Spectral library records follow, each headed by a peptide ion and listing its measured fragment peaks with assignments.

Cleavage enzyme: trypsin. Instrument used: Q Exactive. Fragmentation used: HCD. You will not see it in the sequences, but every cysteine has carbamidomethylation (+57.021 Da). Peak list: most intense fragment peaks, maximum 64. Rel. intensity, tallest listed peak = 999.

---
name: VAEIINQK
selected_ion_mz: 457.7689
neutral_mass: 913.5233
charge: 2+
mz_array: [70.0658, 72.0814, 74.0606, 84.0449, 84.0813, 86.0969, 87.0558, 101.0712, 101.1079, 102.0553, 110.0715, 112.0871, 113.0710, 115.0867, 120.0809, 129.1023, 130.0863, 136.0757, 141.0657, 141.1021, 143.1178, 147.1127, 158.0923, 159.0764, 159.0915, 169.0970, 170.0597, 171.1127, 173.0918, 175.1188, 197.1284, 201.0868, 201.1233, 204.1344, 215.1387, 226.1181, 226.1551, 228.1344, 240.1342, 243.1084, 243.1337, 257.1607, 258.1443, 272.1724, 275.1708, 300.1553, 314.1706, 322.6896, 355.1604, 364.2083, 372.1877, 389.2141, 392.7192, 409.2302, 476.2813, 502.2982, 547.3204, 615.3816, 644.3720, 673.3616, 744.4237, 784.4893, 802.4488, 815.4617]
intensity_array: [317, 999, 132, 111, 280, 521, 22, 35, 21, 75, 74, 20, 23, 34, 159, 238, 61, 82, 21, 22, 426, 95, 21, 27, 21, 19, 19, 395, 30, 83, 36, 56, 17, 20, 49, 23, 18, 32, 19, 39, 53, 36, 64, 34, 47, 76, 38, 100, 35, 35, 41, 154, 40, 33, 34, 128, 39, 74, 97, 24, 109, 18, 22, 87]
ion: [null, "immonium V", null, "immonium E-H2O", "immonium K-NH3", "immonium L/I", "immonium N", "immonium Q", "immonium K", "immonium E", null, null, null, null, null, "y1-H2O", "y1-NH3", null, null, null, "a2", "y1", null, null, null, null, null, "b2", "int(AE-CO)", null, null, "int(AE)", null, null, "int(EI-CO)", null, null, "int(IN)", null, "int(NQ)", "int(EI)", "y2-H2O", "y2-NH3", null, "y2", "b3", "int(AEI)", null, null, null, "y3-NH3", "y3", null, null, null, "y4", null, "y5", null, null, "y6", null, null, "y7"]
How sure: confident

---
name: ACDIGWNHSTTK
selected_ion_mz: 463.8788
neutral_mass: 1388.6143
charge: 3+
mz_array: [101.0713, 102.0553, 110.0715, 115.0868, 120.0809, 129.1023, 130.0863, 133.0430, 136.0756, 141.0658, 141.1022, 143.1179, 147.1127, 157.0971, 159.0763, 159.0916, 167.0556, 167.0931, 173.1284, 175.1188, 183.1128, 185.0557, 186.1236, 187.0711, 199.1805, 201.1232, 204.0799, 215.0482, 216.1131, 223.0635, 225.0428, 226.1190, 229.1181, 232.0748, 241.1185, 244.1077, 244.1288, 248.1598, 261.9726, 262.1396, 269.6296, 276.0646, 283.6271, 301.1298, 347.1017, 359.0280, 360.0287, 361.0257, 375.2235, 429.0891, 431.0867, 436.2405, 465.7251, 477.8669, 478.2021, 522.2668, 573.2977, 579.7795, 662.1411, 687.3404, 719.1633, 833.4371, 913.4243, 930.4428]
intensity_array: [87, 94, 702, 267, 108, 999, 445, 184, 373, 94, 67, 135, 641, 68, 72, 227, 69, 84, 260, 99, 75, 70, 77, 68, 102, 871, 194, 203, 63, 209, 68, 91, 150, 202, 68, 72, 84, 101, 86, 262, 71, 225, 89, 67, 96, 186, 235, 199, 147, 113, 111, 73, 265, 125, 146, 66, 97, 81, 103, 122, 269, 85, 67, 290]
ion: [null, null, "immonium H", null, null, "y1-H2O", "y1-NH3", "immonium C(cam)", null, null, null, null, "y1", null, null, "immonium W", null, null, null, null, null, null, null, null, null, null, "a2", null, null, null, null, null, null, "b2", null, null, null, "y2", null, null, null, null, null, null, "b3", null, null, null, null, null, null, "y4", "y8++", null, null, "y9++", "y5", "y10++", null, "y6", null, null, "y8-NH3", "y8"]
How sure: confident

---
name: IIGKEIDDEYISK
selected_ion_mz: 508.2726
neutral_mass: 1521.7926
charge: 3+
mz_array: [110.0715, 120.0809, 129.0659, 129.1023, 130.0863, 131.0815, 136.0757, 141.1022, 143.1179, 147.1127, 169.0972, 171.1128, 175.1187, 183.1493, 185.0920, 185.1647, 186.1236, 197.1284, 199.1804, 201.1232, 211.1444, 213.0869, 213.1597, 215.1389, 216.1341, 225.1233, 227.1751, 229.1181, 234.1446, 235.1438, 243.1336, 245.0762, 246.1810, 247.1287, 249.1597, 258.1446, 263.1390, 276.1551, 277.1545, 297.1559, 314.1348, 315.1659, 347.2288, 428.2502, 442.7391, 451.7451, 490.2856, 510.2914, 523.1667, 585.3710, 620.3069, 620.8137, 639.3325, 648.8196, 690.4024, 705.3614, 713.3270, 754.3598, 805.4300, 826.4121, 869.3872, 902.4821, 982.4718, 1111.5170]
intensity_array: [143, 116, 127, 999, 272, 50, 584, 52, 107, 470, 59, 59, 50, 82, 55, 136, 361, 409, 587, 125, 52, 135, 43, 226, 65, 41, 97, 45, 300, 269, 68, 50, 95, 234, 62, 57, 226, 71, 43, 66, 53, 130, 82, 88, 104, 687, 84, 73, 66, 103, 47, 52, 75, 147, 109, 81, 77, 61, 244, 40, 138, 200, 141, 165]
ion: [null, null, null, "y1-H2O", "y1-NH3", null, "immonium Y", null, null, "y1", null, null, null, null, null, null, null, null, "a2", null, null, null, null, null, "y2-H2O", null, "b2", null, "y2", null, null, null, null, null, null, null, null, null, null, "int(GKE-H2O)", null, "int(GKE)", "y3", "int(IGKE)", "b8++", null, null, "y4", "int(DDEY)", null, "y10++", "y10++ isotope", "y5", "y11++", null, "y12++", null, "y6", null, null, "y7", null, "y8", "y9"]
How sure: confident

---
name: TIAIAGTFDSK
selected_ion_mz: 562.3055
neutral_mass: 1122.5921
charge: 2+
mz_array: [84.0450, 84.0814, 86.0970, 101.0714, 102.0552, 110.0716, 120.0809, 129.1024, 130.0863, 136.0757, 141.1022, 142.1227, 143.1179, 147.1128, 157.1335, 165.0546, 169.0971, 169.1329, 173.0920, 173.1285, 175.1190, 182.0813, 183.1493, 185.1285, 187.1441, 201.1231, 211.1440, 212.1031, 215.1390, 230.1135, 234.1448, 242.1134, 246.1561, 249.1596, 268.1656, 277.1546, 283.1409, 286.1761, 349.1713, 357.2132, 396.2241, 421.1721, 474.1991, 492.2091, 496.2406, 498.2397, 503.2568, 506.2835, 597.2893, 616.3417, 636.2966, 654.3092, 661.3055, 707.3358, 725.3465, 729.4235, 760.3734, 838.4307, 843.4680, 889.4159, 891.4578, 909.4672, 914.5037, 972.4464]
intensity_array: [21, 30, 373, 84, 15, 20, 59, 61, 20, 227, 18, 38, 35, 31, 112, 17, 28, 14, 14, 21, 32, 23, 20, 66, 999, 14, 27, 14, 358, 18, 82, 22, 64, 114, 20, 20, 22, 204, 54, 17, 19, 14, 13, 23, 44, 15, 15, 39, 14, 25, 13, 95, 27, 23, 197, 18, 19, 70, 34, 22, 20, 226, 44, 28]
ion: [null, "immonium K-NH3", "immonium L/I", null, null, null, "immonium F", "y1-H2O", "y1-NH3", null, null, null, null, "y1", "int(IA-CO)", null, null, null, null, null, null, null, null, "int(IA)", "a2", null, null, "int(AGT-H2O)", "b2", "int(AGT)", "y2", null, null, null, "b3-H2O", null, null, "b3", "y3", null, null, "int(GTFD)", null, null, "y4", null, null, null, "y5", null, "y6-H2O", "y6", null, "y7-H2O", "y7", null, null, "y8", null, null, "y9-H2O", "y9", null, null]
How sure: confident

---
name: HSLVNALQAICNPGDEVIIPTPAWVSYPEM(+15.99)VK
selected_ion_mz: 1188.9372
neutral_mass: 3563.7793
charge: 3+
mz_array: [262.1508, 270.1083, 275.0804, 355.1773, 371.1553, 374.1378, 384.1512, 399.1511, 437.2142, 437.2506, 454.2451, 470.2247, 498.2195, 513.1945, 544.1827, 551.2575, 553.2761, 555.3156, 611.3044, 619.3118, 622.3304, 661.8268, 662.3279, 664.3443, 673.2242, 724.3871, 735.4148, 772.2916, 779.3660, 782.3744, 805.4119, 817.4203, 851.8996, 860.4059, 863.4733, 869.4080, 878.4379, 902.4355, 909.9449, 932.4825, 934.5099, 968.4747, 1047.5950, 1114.7805, 1115.1816, 1124.5781, 1127.5809, 1127.7775, 1127.9746, 1128.1764, 1154.5511, 1207.6273, 1258.6494, 1304.6506, 1321.6694, 1456.7462, 1520.7448, 1569.8364, 1633.8306, 1720.8197, 1746.9138, 1818.8738, 1931.9586, 2045.0542]
intensity_array: [87, 295, 105, 108, 102, 76, 69, 530, 66, 113, 99, 101, 274, 99, 81, 111, 75, 200, 148, 484, 126, 140, 150, 85, 106, 74, 239, 77, 90, 130, 82, 109, 98, 110, 315, 336, 111, 69, 80, 69, 384, 139, 484, 69, 134, 72, 198, 207, 121, 88, 87, 251, 129, 77, 667, 453, 999, 78, 184, 77, 103, 99, 111, 170]
ion: [null, "int(PGD)", "int(CN)", "int(PAW)", null, "int(PEM(+15.99))", "int(NPGD)", "int(PGDE)", null, "b4", "int(PAWV)", null, "int(PGDEV)", null, null, null, "int(PTPAW)", "y5-CH4SO", "int(PGDEVI)", "y5", "b6", "y11++", "y11++ isotope", null, null, null, "b7", null, null, "y6", "y7-CH4SO", "y14++", "b16-NH3++", "b16++", "b8", "y7", null, null, "b17++", null, "b9", "y8", "b10", null, null, null, null, null, null, null, "y9", "b11", "y11-CH4SO", "b12-NH3", "b12", "y13-CH4SO", "y13", "y14-CH4SO", "y14", null, "y15", "b17", "b18", "b19"]
How sure: confident

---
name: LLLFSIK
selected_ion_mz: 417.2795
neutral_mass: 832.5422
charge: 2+
mz_array: [70.0658, 72.0814, 74.0607, 84.0449, 84.0813, 86.0970, 92.1387, 102.0553, 110.0717, 120.0810, 129.1023, 130.0652, 130.0862, 132.1019, 136.0757, 143.1178, 147.1127, 148.0604, 169.0969, 171.1127, 173.1283, 175.1190, 185.0922, 185.1648, 199.1804, 203.1024, 213.1593, 227.1752, 233.1647, 235.1068, 247.1436, 260.1970, 261.1584, 274.1397, 330.1812, 334.1756, 347.2287, 348.1918, 374.2413, 405.2128, 443.2661, 447.2608, 494.2973, 607.3812, 620.3757, 720.4641]
intensity_array: [199, 112, 12, 20, 39, 999, 33, 17, 11, 67, 45, 16, 25, 22, 86, 29, 58, 12, 21, 23, 29, 12, 14, 70, 248, 148, 22, 76, 19, 11, 11, 28, 41, 14, 39, 47, 60, 52, 13, 18, 19, 13, 53, 111, 14, 34]
ion: [null, null, null, null, "immonium K-NH3", "immonium L/I", null, null, null, "immonium F", "y1-H2O", null, "y1-NH3", null, null, null, "y1", null, null, null, null, null, null, null, "a2", null, null, "b2", "int(LF-CO)", "int(FS)", null, "y2", "int(LF)", null, "int(LFS-H2O)", null, "y3", "int(LFS)", "int(LLF)", null, null, null, "y4", "y5", null, "y6"]
How sure: confident